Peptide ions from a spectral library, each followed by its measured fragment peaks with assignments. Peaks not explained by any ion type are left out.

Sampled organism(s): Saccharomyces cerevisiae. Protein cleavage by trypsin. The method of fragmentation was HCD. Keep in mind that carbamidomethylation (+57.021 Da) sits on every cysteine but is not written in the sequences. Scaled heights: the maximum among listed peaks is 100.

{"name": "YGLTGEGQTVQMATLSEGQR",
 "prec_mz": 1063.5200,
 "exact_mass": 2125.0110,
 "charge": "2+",
 "MZ": [1120.550,576.278,861.449,1320.667,1505.747,992.490,1219.621,790.411,175.120,1691.814,360.202,689.362,136.076,489.245,806.377,1448.716,435.228,889.408,329.185,621.294,417.218,187.073,593.299,221.094,660.307,896.931,272.162],
 "I": [100,68,60,56,52,49,41,37,33,30,28,23,20,18,14,14,14,14,13,13,11,11,10,10,10,10,10],
 "ann": ["y10","y5","y8","y12","y14","y9","y11","y7","y1","y16","y3","y6","imm Y","y4","b8","y13","b4","b9-H2O","int QTV","b6","b4-H2O","int GE","a6","b2","b7-H2O","y17²⁺","int GLT"]}
ID confidence: firm

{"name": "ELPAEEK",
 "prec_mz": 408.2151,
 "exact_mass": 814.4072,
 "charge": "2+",
 "MZ": [147.114,129.103,84.081,86.097,130.087,215.141,287.150,84.045,573.295,102.055,476.241,276.158,298.143,258.147,387.192,101.108],
 "I": [100,80,70,61,43,26,18,17,16,10,10,8,7,7,6,6],
 "ann": ["y1","y1-H2O","imm K-NH3","imm L/I","y1-NH3","a2","y5²⁺","imm E-H2O","y5","a1","y4","y2","int PAE","y2-H2O","y3-H2O","imm K"]}
ID confidence: good